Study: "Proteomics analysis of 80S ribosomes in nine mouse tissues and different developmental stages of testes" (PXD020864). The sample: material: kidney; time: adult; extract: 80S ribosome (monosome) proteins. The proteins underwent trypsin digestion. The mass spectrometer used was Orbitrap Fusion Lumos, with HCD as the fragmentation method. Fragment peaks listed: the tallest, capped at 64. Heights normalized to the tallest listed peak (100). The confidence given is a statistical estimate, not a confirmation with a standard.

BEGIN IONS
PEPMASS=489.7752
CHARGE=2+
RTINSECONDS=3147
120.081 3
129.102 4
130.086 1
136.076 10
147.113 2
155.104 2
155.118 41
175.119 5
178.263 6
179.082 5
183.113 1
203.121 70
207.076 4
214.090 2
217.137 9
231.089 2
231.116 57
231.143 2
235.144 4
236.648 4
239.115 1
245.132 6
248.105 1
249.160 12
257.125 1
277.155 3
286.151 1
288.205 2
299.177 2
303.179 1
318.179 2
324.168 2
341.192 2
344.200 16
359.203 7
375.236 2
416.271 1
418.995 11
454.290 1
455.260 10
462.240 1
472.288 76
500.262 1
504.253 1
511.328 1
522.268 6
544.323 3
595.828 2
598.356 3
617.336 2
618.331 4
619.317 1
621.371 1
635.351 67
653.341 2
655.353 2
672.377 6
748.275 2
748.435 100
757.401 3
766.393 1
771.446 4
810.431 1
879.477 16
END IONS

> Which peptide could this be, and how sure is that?
VMLYPSRI - confident, 99%

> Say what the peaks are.
288.21 [y_2 +RI], 375.24 [y_3 +S], 472.29 [y_4 +P], 236.65 [y_4 2+], 635.35 [y_5 +Y], 318.18 [y_5 2+], 748.44 [y_6 +L], 879.48 [y_7 +M], 231.12 [b_2 +VM], 344.20 [b_3 +L], 455.26 [y_4-NH3], 617.34 [y_5-H2O], 618.33 [y_5-NH3], 203.12 [a_2], 217.14 [int(ML-CO)], 245.13 [int(ML)], 249.16 [int(LY-CO)], 277.16 [int(LY)], 341.19 [int(PSR)], 504.25 [int(YPSR)], 136.08 [Y immonium]

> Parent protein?
Large ribosomal subunit protein eL33 (Rpl35a, O55142), residues 103 to 110.